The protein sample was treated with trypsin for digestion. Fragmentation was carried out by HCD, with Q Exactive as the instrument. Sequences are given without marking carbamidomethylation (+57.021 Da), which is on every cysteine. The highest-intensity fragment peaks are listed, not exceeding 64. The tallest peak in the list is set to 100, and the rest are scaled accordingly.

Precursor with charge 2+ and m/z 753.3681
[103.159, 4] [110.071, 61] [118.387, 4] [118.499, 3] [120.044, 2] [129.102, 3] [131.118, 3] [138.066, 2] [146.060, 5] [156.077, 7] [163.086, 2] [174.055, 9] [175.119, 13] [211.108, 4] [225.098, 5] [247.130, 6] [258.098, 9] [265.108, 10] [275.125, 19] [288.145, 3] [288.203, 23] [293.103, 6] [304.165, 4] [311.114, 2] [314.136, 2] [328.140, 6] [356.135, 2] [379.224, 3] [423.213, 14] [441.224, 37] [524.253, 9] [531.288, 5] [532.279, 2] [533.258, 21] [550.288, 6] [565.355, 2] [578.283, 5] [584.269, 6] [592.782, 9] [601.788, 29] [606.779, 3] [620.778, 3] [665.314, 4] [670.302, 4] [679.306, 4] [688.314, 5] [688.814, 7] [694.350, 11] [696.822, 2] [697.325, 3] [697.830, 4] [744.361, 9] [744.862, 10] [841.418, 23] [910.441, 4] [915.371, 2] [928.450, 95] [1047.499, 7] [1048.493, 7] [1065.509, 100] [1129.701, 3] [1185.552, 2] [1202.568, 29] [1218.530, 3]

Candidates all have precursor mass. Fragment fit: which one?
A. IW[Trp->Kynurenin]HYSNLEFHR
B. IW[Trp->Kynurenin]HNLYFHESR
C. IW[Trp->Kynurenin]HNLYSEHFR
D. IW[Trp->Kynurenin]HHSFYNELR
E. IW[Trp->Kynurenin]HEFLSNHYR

IW[Trp->Kynurenin]HHSFYNELR, candidate D. Matching b and y ions: 10 for A, 8 for B, 11 for C, 16 for D and 8 for E.

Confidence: probable
Fragment annotation: 110.07 imm. H | 175.12 y1 | 225.10 int. HS | 247.13 int. HH-CO | 275.13 int. HH | 288.20 y2 | 304.17 b2 | 328.14 int. W[Trp->Kynurenin]H | 423.21 b3-H2O | 441.22 b3 | 524.25 y8-H2O^2 | 531.29 y4 | 533.26 y8^2 | 550.29 a4 | 578.28 b4 | 592.78 y9-H2O^2 | 601.79 y9^2 | 665.31 b5 | 688.31 y10-NH3^2 | 688.81 y10-NH3^2 iso1 | 694.35 y5 | 696.82 y10^2 | 697.33 y10^2 iso1 | 697.83 y10^2 iso2 | 744.36 precursor-H2O^2 | 744.86 precursor-H2O^2 iso1 | 841.42 y6 | 910.44 y7-H2O | 928.45 y7 | 1047.50 y8-H2O | 1048.49 y8-H2O iso1 | 1065.51 y8 | 1185.55 y9-NH3 | 1202.57 y9 | 1218.53 b9